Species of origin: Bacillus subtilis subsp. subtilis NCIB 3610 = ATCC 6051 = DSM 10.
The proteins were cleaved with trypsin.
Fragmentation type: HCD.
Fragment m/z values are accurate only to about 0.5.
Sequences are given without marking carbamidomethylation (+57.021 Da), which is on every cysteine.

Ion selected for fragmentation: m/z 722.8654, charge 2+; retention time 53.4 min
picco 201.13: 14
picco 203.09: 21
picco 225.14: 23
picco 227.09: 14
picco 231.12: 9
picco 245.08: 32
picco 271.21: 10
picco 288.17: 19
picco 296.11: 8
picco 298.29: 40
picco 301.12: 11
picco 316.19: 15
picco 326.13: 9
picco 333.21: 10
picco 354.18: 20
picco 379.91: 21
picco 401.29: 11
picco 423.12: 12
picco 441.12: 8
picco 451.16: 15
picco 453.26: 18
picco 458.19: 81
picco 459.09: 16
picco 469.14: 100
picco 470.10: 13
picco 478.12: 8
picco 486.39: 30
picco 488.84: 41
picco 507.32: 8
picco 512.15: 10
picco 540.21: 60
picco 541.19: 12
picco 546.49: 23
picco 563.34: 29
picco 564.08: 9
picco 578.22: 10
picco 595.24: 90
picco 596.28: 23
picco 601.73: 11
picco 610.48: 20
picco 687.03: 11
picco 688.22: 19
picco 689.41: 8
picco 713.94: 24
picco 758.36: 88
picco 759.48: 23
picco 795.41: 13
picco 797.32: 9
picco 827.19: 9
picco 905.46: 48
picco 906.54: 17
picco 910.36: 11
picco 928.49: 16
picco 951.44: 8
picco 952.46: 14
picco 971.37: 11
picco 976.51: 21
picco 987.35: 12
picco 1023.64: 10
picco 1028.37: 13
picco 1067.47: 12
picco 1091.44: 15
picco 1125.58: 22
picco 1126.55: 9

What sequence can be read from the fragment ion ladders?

Precursor record: m/z 722.8654 | charge 2+ | neutral mass 1443.716 Da.

Starting from water plus a proton (19.018), the y series reads from the C-terminus:
y2 288.17: +269.15 = possibly L/I + R (order not shown)
y3 401.29: +113.12 = L/I
y4 458.19: +56.90 = G
y5 595.24: +137.05 = H
y6 758.36: +163.12 = Y
y7 905.46: +147.10 = F
y8 976.51: +71.05 = A
y9 1091.44: +114.93 = D
Subtract the last y ion from the whole peptide (MH+): 353.28 = unidentified residues

The b series is read from the N-terminus and starts from a proton (1.007):
b2 225.14: +224.13 = possibly H + S (order not shown)
b3 354.18: +129.04 = E
b4 469.14: +114.96 = D
b5 540.21: +71.07 = A
b(n) 987.35: +447.14 = unidentified residues

Result: <gap 224.13>EDAFYHGL<gap 269.15>, incomplete where a mass is shown. Mass does not tell L from I, so L stands for either.

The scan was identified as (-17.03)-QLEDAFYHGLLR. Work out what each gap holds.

- (-17.03)-QL: calculated 224.116, observed 224.13
- LR: calculated 269.185, observed 269.15
Calculated mass 1443.715 Da; observed 1443.716 Da.

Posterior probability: 0.99
Ions assigned:
b2 225.14
y2 288.17
a3 326.13
b3 354.18
y6++ 379.91
y3 401.29
a4 441.12
b4-H2O 451.16
y7++ 453.26
y4 458.19
y4 M+1 459.09
b4 469.14
b4 M+1 470.10
y8++ 488.84
a5 512.15
b5 540.21
b5 M+1 541.19
y9++ 546.49
y5 595.24
y5 M+1 596.28
precursor-H2O++ 713.94
y6 758.36
y6 M+1 759.48
y7 905.46
y7 M+1 906.54
y8 976.51
b8 987.35
y9 1091.44